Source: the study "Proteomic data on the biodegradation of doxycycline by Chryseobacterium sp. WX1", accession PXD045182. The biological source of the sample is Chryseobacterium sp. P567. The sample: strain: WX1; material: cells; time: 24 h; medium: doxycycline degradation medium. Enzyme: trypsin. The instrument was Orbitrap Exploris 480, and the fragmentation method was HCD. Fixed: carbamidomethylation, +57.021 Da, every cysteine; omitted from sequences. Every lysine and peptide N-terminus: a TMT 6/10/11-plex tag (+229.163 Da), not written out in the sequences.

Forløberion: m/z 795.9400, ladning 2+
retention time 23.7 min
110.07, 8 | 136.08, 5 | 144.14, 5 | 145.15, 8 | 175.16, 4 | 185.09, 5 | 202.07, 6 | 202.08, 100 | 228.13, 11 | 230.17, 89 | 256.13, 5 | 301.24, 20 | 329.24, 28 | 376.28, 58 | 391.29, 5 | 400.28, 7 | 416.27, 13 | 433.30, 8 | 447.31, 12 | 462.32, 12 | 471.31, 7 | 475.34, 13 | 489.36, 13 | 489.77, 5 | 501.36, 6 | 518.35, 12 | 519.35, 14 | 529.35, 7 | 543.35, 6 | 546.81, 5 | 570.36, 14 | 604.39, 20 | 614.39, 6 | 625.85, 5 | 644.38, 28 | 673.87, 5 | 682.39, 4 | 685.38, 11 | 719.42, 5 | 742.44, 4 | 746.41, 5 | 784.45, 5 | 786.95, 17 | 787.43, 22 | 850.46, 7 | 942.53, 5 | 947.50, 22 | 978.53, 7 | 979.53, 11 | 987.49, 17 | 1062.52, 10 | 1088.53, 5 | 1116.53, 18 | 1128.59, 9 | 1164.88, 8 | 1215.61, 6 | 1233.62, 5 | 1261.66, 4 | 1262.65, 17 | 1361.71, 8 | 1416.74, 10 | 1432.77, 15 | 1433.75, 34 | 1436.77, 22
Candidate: VSIDNNDEVK
Posterior probability: 0.99
Modifications: only the fixed ones
Calculated monoisotopic mass: 1589.8666 Da
Intensity explained: 47%
Bond coverage: 8 of 9
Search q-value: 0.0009
Termini: one end was not made by the enzyme
Order not shown by the fragments: none
Fragment matches: 230.17 tag ion, 301.24 a_1, 329.24 b_1, 376.28 y_1, 416.27 b_2, 475.34 y_2, 501.36 a_3, 529.35 b_3, 604.39 y_3, 644.38 b_4, 719.42 y_4, 786.95 precursor-H2O(2+), 787.43 precursor-NH3(2+), 947.50 y_6, 987.49 b_7, 1062.52 y_7, 1116.53 b_8, 1215.61 b_9, 1262.65 y_9